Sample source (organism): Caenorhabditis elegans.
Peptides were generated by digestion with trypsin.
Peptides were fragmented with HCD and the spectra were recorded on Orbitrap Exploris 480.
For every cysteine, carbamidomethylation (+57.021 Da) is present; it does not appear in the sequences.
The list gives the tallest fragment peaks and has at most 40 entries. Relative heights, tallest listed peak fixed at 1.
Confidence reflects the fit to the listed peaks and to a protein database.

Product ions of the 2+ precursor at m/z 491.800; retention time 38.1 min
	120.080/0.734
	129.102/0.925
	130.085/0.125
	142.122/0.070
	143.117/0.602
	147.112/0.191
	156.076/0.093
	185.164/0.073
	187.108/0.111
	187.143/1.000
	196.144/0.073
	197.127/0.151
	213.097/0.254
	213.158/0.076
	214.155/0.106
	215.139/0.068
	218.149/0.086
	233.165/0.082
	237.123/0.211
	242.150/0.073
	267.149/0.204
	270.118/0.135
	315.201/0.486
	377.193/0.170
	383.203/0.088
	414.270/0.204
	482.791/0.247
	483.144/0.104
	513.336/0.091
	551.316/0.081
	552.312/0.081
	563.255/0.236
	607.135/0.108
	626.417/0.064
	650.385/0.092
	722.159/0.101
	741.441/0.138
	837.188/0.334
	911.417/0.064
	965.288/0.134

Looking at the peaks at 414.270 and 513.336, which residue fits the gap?
Between the peaks lies a gap of 99.066, matching valine (V), for which the residue mass is 99.068.

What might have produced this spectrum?
QLDLVVPAK - near certain, 99%

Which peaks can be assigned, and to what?
129.102 y1-H2O; 315.201 y3; 482.791 parent-H2O 2+; 414.270 y4; 147.112 y1; 741.441 y7; 130.085 y1-NH3; 214.155 a2; 650.385 b6-H2O; 513.336 y5; 218.149 y2; 551.316 b5-H2O; 242.150 b2; 626.417 y6

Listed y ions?
y1, y2, y3, y4, y5, y6 and y7.

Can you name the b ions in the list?
b2.

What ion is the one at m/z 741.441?
The ion observed at m/z 741.441 is y7. It represents the last 7 residues (DLVVPAK), charge 1+.

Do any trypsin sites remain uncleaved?
Count: 0.